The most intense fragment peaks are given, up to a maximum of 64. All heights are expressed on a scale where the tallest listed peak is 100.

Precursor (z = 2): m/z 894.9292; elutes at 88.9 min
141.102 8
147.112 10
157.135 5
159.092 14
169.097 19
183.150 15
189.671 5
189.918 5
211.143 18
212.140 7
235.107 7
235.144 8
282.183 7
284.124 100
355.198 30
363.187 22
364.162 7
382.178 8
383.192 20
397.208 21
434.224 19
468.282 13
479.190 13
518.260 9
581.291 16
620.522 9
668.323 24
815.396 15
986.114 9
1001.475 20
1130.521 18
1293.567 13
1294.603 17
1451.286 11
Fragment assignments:
m/z 141.102: int(PA-CO)
m/z 147.112: y1
m/z 159.092: Imm-W
m/z 169.097: int(PA)
m/z 183.150: a2
m/z 211.143: b2
m/z 235.107: int(FS)
m/z 282.183: b3
m/z 284.124: int(PAD)
m/z 363.187: y3
m/z 382.178: int(FSF)
m/z 383.192: int(PADV)
m/z 397.208: b4
m/z 434.224: y4
m/z 479.190: int(YEW)
m/z 581.291: y5
m/z 668.323: y6
m/z 815.396: y7
m/z 1001.475: y8
m/z 1130.521: y9
m/z 1293.567: y10
Candidate sequences: {"LPADVYEWFSFASEK": "almost certain, 99%"}
Matched intensity: 75%; Source protein: 5-methyltetrahydropteroyltriglutamate--homocysteine S-methyltransferase (MMYC01_210175, A0A175VRB1); Neutral mass: 1787.844 Da

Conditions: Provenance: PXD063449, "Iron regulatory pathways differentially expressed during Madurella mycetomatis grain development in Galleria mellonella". Sampled organism(s): Madurella mycetomatis. Sample conditions: strain: MM55; material: mycelia; treatment: iron limitation; time: 7 days; medium: iron-deplete yeast nitrogen base with glucose and glutamine, pH 6.5; extract: SDS lysate, FASP tryptic digest. Proteolysis: trypsin. The mass spectrometer used was Q Exactive, with HCD as the fragmentation method.